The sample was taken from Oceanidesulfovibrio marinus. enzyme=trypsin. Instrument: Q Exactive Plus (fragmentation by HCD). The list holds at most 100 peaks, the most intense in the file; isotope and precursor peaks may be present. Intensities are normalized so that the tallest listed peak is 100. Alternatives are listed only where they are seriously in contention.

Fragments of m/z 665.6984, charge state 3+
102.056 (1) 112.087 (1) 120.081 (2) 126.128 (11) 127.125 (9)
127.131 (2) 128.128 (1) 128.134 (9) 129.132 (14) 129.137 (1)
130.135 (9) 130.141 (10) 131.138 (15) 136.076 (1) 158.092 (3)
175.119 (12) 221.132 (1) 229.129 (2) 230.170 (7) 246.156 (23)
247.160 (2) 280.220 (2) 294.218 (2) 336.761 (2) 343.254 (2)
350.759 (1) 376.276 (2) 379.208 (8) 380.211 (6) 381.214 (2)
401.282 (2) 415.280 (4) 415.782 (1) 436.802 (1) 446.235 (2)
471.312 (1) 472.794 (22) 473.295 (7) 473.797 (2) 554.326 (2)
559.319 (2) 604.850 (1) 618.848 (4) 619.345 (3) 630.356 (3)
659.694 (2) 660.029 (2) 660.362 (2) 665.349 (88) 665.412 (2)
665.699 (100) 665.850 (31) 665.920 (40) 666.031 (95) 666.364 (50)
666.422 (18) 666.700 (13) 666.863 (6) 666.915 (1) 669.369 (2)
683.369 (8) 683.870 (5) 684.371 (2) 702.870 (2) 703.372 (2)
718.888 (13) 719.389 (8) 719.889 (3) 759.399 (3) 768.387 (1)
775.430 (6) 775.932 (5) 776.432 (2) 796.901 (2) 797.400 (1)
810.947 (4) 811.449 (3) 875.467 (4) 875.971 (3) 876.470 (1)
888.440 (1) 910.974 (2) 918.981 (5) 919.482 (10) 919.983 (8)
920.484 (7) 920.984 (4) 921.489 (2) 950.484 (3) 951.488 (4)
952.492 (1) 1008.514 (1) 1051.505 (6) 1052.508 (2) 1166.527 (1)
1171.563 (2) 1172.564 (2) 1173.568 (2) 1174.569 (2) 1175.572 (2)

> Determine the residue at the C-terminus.
Arginine, R.

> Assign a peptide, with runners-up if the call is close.
[TMT6plex]-K[TMT6plex]LEDYEEALAEAR - 99%

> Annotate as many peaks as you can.
175.119  y1
246.156  y2
446.235  y4
559.319  y5
630.356  y6
759.399  y7
888.440  y8
1051.505  y9
1166.527  y10
294.218  b1++
350.759  b2++
415.280  b3++
472.794  b4++
554.326  b5++
618.848  b6++
683.369  b7++
718.888  b8++
775.430  b9++
810.947  b10++
875.467  b11++
158.092  y1-NH3
229.129  y2-NH3
659.694  parent-H2O+++
665.699  parent+++
102.056  imm(E)
112.087  imm(R-NH3)
136.076  imm(Y)
230.170  cleaved tag
126.128  tag reporter
127.125  tag reporter
127.131  tag reporter
128.128  tag reporter
128.134  tag reporter
129.132  tag reporter
129.137  tag reporter
130.135  tag reporter
130.141  tag reporter
131.138  tag reporter
247.160  y2 13C
415.782  b3++ 13C
473.295  b4++ 13C
473.797  b4++ 13C2
619.345  b6++ 13C
660.029  parent-H2O+++ 13C
660.362  parent-H2O+++ 13C2
666.031  parent+++ 13C
666.364  parent+++ 13C2
666.700  parent+++ 13C3
683.870  b7++ 13C
684.371  b7++ 13C2
719.389  b8++ 13C
719.889  b8++ 13C2
775.932  b9++ 13C
776.432  b9++ 13C2
811.449  b10++ 13C
875.971  b11++ 13C
876.470  b11++ 13C2
1052.508  y9 13C